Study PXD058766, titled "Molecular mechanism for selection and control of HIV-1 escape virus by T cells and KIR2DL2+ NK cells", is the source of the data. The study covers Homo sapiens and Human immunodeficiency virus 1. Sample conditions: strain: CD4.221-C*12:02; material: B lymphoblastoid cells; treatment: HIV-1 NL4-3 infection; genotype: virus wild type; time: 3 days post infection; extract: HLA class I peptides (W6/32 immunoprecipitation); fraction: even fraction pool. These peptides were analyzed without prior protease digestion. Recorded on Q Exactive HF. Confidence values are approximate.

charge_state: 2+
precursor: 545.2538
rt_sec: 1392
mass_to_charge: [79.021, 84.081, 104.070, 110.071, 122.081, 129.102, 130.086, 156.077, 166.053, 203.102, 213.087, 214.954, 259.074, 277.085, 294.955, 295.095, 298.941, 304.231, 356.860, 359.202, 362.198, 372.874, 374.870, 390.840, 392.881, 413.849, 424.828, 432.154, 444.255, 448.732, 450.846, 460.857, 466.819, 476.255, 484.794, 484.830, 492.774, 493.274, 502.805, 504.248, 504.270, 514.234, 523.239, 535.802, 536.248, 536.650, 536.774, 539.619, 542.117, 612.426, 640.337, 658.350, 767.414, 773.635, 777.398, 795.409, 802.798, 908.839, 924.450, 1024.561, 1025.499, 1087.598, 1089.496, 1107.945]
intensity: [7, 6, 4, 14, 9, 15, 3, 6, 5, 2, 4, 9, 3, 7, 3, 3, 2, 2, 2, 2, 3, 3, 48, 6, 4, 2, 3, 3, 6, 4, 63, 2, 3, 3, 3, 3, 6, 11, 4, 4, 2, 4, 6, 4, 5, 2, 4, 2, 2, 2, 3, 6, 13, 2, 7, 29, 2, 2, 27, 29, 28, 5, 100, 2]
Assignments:
* 166.053 = y1 +M(ox)
* 295.095 = y2 +E
* 432.154 = y3 +H
* 203.102 = b2 +TT
* 359.202 = b3 +R
* 658.350 = b6 +TPT
* 795.409 = b7 +H
* 924.450 = b8 +E
* 277.085 = y2-H2O
* 640.337 = b6-H2O
* 777.398 = b7-H2O
* 767.414 = a7
* 536.248 = parent-H2O++
* 1089.496 = parent
* 110.071 = imm H
Best candidate: TTRTPTHEM(ox)
Reliability: secure
Monoisotopic mass: 1088.4921 Da; Error: +0.9 ppm; Explained intensity: 39%; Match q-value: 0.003; Protein: Phosphatidylinositol-binding clathrin assembly protein (PICALM, Q13492); Measured neutral mass: 1088.493 Da; Stretches of unproven order: T4-T6